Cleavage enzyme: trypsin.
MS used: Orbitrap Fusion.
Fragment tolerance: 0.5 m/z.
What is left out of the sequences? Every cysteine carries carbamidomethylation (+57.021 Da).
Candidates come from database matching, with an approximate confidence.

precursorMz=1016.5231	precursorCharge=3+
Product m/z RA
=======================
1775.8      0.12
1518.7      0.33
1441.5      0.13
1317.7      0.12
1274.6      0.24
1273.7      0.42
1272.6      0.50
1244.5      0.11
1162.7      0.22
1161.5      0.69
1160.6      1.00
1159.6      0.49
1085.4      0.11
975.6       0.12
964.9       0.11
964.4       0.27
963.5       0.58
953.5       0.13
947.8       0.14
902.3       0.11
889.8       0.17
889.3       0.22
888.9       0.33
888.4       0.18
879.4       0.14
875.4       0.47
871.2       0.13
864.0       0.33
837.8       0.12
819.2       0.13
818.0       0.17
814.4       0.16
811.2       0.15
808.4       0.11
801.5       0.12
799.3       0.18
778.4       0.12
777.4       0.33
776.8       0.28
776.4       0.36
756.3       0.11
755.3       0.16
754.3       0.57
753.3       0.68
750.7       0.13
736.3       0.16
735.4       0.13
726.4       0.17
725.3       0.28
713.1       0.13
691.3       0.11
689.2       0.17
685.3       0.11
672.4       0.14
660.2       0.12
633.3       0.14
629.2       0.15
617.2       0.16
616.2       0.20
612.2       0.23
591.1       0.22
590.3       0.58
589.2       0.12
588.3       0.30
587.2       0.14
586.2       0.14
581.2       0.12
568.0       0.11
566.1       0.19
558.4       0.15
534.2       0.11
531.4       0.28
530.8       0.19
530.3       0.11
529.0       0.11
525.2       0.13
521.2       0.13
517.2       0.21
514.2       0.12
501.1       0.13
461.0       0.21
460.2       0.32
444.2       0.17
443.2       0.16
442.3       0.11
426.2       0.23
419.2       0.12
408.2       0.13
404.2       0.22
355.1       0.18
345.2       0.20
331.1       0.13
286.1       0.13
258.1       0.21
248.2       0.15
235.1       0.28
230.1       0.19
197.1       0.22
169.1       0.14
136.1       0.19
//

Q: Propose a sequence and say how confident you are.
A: GAYNPHLPLPVIPCSDGVGEVVSVGEGVTK (confidence 0.99)

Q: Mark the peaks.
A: 136.1: Y immonium; 230.1: y2-H2O+; 248.2: y2+; 345.2: y7++; 404.2: y4+; 530.8: b10++; 590.3: y6+; 591.1: y6+ M+1; 612.2: a6+; 685.3: b13++; 689.2: y7+; 725.3: a7+; 735.4: b7-H2O+; 736.3: b7-NH3+; 753.3: b7+; 776.4: y8+; 875.4: y9+; 888.9: y18++; 963.5: b9+; 964.4: b9+ M+1; 1159.6: b11+; 1160.6: y12+; 1161.5: y12+ M+1; 1272.6: b12+; 1273.7: b12+ M+1; 1518.7: y16+; 1775.8: y18+

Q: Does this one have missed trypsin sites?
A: No site was missed.

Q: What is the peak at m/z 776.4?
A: The peak at m/z 776.4 is y8+: the last 8 residues (SVGEGVTK), charge 1+.

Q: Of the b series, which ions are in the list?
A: b7, b9, b10, b11, b12 and b13.

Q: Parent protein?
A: Alcohol dehydrogenase, zinc-binding (Tery_0561, Q118R5), residues 46 to 75.